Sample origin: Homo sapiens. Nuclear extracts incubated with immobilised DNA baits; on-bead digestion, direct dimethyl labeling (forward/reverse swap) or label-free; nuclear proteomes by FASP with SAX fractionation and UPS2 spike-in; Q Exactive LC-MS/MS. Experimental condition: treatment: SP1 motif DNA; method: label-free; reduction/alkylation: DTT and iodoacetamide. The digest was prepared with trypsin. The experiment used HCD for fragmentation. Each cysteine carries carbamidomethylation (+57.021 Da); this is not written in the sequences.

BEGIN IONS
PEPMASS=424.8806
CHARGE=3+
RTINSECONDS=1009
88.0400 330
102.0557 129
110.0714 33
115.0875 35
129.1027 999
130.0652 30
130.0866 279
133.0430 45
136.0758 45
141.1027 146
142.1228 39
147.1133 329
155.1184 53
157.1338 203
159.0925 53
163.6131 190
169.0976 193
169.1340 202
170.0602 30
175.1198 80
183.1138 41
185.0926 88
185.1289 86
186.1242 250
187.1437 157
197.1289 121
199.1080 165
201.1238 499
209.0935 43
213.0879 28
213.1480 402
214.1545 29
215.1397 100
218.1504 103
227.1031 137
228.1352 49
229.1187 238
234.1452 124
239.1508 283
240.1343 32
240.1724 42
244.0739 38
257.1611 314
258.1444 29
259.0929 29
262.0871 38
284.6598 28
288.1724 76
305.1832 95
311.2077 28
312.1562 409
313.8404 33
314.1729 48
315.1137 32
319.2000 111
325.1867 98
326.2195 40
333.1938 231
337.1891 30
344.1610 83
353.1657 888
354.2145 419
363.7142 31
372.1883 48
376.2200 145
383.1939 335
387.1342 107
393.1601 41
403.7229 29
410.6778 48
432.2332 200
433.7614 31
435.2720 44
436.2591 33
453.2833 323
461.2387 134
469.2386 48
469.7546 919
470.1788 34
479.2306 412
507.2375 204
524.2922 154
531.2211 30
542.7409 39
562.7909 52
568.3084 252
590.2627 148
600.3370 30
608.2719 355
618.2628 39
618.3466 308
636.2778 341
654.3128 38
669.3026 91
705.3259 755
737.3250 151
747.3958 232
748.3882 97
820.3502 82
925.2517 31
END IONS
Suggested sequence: GKAPVDPECTAK [99%]
Chemical formula: C53H89N15O19S; Theoretical neutral mass: 1271.6180 Da; Mass error: +1.6 ppm; Matched intensity: 54%; From protein: Poly [ADP-ribose] polymerase 2 (PARP2, Q9UGN5); Residues: 90-101; Species: Homo sapiens; Observed mass: 1271.620 Da
Annotated peaks:
88.0400,imm(D)
102.0557,imm(E)
129.1027,y1-H2O
130.0866,y1-NH3
133.0430,imm(C(cam))
147.1133,y1
169.0976,b2-NH3
186.1242,b2
201.1238,y2-NH3
218.1504,y2
239.1508,b3-H2O
240.1343,b3-NH3
257.1611,b3
284.6598,b6^2+
312.1562,int. PVD
319.2000,y3
326.2195,a4
337.1891,b4-NH3
344.1610,y6-H2O^2+
353.1657,y6^2+
354.2145,b4
383.1939,int. APVD
387.1342,int. PEC
410.6778,y7^2+
435.2720,b5-H2O
436.2591,b5-NH3
453.2833,b5
479.2306,y4
568.3084,b6
590.2627,y5-H2O
608.2719,y5
705.3259,y6
820.3502,y7